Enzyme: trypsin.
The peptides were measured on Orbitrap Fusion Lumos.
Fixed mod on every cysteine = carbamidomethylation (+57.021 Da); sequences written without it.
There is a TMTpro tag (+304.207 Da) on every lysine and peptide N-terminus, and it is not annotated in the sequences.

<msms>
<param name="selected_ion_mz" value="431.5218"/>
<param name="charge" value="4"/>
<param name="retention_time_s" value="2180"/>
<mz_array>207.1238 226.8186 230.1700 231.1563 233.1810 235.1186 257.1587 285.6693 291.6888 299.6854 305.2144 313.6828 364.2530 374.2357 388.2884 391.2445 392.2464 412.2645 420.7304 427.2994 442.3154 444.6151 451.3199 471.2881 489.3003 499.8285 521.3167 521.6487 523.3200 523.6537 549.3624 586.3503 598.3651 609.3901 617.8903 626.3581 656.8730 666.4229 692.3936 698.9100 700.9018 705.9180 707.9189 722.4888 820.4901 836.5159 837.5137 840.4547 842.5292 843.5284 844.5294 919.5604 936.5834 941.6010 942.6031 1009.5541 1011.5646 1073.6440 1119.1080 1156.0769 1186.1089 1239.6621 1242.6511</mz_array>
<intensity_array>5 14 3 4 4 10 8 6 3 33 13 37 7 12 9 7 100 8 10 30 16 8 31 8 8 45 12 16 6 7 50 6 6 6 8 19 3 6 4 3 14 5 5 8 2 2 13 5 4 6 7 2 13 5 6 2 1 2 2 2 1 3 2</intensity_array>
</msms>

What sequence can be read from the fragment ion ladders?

Neutral precursor mass: 1722.058 Da, from m/z 431.5218 at charge 4+.

Start at 1.007 (a proton) and follow the b series from the N-terminus:
b1 392.2464: +391.2391 = S with the terminal +304.21
b2 489.3003: +97.0539 = P
b3 626.3581: +137.0578 = H
b5 840.4547: +214.0966 = a gap that fits D + V (order open)
Subtract the last b ion from the whole peptide (MH+, less water): 864.60 = perhaps K(+304.21) + K(+304.21)

So far the sequence reads SPH<gap 214.0966><gap 864.60>, with masses in place of the unread parts.

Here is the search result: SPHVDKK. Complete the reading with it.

Gap 214.0966 -> VD (214.095)
Gap 864.60 -> K[TMTpro]K[TMTpro] (864.604)
Whole peptide: calculated 1722.061 Da, measured 1722.058.

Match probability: 99%
Ion assignments:
ion	m/z
b1	392.2464
y4(2+)	549.3624
y3(2+)	499.8285
b3(2+)	313.6828
y1	451.3199
b3	626.3581
y2(2+)	442.3154
whole tag	305.2144
b5(2+)	420.7304
int. PH	235.1186
y5(2+)	617.8903
b2-H2O	471.2881
b2	489.3003
y5(3+)	412.2645
y6(3+)	444.6151
a1	364.2530
y6(2+)	666.4229
a3	598.3651
b5	840.4547
int. PH-CO	207.1238